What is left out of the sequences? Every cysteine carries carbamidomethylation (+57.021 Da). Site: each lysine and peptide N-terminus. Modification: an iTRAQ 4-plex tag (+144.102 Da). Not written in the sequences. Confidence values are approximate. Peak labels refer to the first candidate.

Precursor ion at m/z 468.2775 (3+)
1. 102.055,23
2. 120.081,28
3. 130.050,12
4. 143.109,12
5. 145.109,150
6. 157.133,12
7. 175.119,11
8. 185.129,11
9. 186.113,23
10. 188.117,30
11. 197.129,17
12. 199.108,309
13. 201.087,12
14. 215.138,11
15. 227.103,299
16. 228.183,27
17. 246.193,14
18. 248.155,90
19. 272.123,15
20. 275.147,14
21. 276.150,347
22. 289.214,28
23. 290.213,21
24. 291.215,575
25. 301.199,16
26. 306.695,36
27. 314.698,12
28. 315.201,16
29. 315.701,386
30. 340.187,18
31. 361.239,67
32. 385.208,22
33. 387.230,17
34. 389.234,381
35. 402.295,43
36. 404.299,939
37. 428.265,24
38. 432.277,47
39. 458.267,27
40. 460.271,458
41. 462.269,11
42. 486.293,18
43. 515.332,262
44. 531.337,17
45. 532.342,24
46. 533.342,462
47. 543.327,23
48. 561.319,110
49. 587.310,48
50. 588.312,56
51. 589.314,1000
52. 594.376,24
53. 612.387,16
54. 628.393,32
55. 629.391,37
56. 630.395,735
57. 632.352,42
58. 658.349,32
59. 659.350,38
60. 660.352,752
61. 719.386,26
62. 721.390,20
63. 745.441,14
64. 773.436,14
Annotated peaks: 291.215 (y1); 404.299 (y2); 533.342 (y3); 630.395 (y4); 315.701 (y4^2); 276.150 (b1); 389.234 (b2); 460.271 (b3); 589.314 (b4); 660.352 (b5); 773.436 (b6); 515.332 (y3-H2O); 612.387 (y4-H2O); 306.695 (y4-H2O^2); 248.155 (a1); 361.239 (a2); 432.277 (a3); 561.319 (a4); 632.352 (a5); 745.441 (a6); 157.133 (internal IA-CO); 185.129 (internal IA); 199.108 (internal PE-CO); 201.087 (internal AE); 227.103 (internal PE); 272.123 (internal AEA); 340.187 (internal IPE); 385.208 (internal IAEA); 102.055 (immonium E); 145.109 (intact tag)
Possible sequences: {"MIAEAIPELK": "99%"}
Mods: only the fixed ones | Intensity explained: 90% | Bond coverage: 9 of 9 | Taxon: Mus musculus | Stretches of unproven order: none

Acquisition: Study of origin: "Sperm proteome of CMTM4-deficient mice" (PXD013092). organism=Mus musculus. Recorded for this sample: material: sperm; itraq mix: Cmtm4 knockout and wild type. Digestion enzyme: trypsin. Source instrument: Q Exactive.